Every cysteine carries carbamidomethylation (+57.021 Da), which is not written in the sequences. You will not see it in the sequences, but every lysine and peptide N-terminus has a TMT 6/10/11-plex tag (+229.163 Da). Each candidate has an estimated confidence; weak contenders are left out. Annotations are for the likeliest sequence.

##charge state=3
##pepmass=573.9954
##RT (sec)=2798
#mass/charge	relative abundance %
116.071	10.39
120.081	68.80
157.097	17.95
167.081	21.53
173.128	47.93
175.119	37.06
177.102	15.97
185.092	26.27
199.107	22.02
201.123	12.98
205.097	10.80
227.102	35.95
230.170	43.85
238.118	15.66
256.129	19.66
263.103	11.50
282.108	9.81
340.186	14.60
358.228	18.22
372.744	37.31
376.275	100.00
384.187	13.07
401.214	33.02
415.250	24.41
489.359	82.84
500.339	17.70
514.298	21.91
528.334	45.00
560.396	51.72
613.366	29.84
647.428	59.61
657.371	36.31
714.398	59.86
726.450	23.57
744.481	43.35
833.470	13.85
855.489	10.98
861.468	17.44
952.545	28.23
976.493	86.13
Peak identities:
  376.275 y1
  489.359 y2
  560.396 y3
  647.428 y4
  744.481 y5
  372.744 y5++
  358.228 b1
  415.250 b2
  528.334 b3
  657.371 b4
  714.398 b5
  861.468 b6
  976.493 b7
  500.339 a3
  833.470 a6
  157.097 internal PS-CO
  167.081 internal PS-H2O
  177.102 internal GF-CO
  185.092 internal PS
  205.097 internal GF
  238.118 internal PSA-H2O
  256.129 internal PSA
  263.103 internal FD
  120.081 immonium F
  230.170 whole tag
Top candidate: QGIEGFDPSALK
Probability correct: 99%
Calculated mass: 1718.9609 Da
Precursor mass error: +2.0 ppm
Matched intensity: 73%
Backbone bonds with an ion: 11 of 11
Observed mass: 1718.964 Da
Cleavage: one end was not made by the enzyme

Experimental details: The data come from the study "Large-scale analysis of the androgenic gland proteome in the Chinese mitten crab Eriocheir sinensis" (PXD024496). Species: Eriocheir sinensis. Sample conditions: material: androgenic gland. The peptides come from proteins digested with trypsin. Instrument: Q Exactive HF, HCD.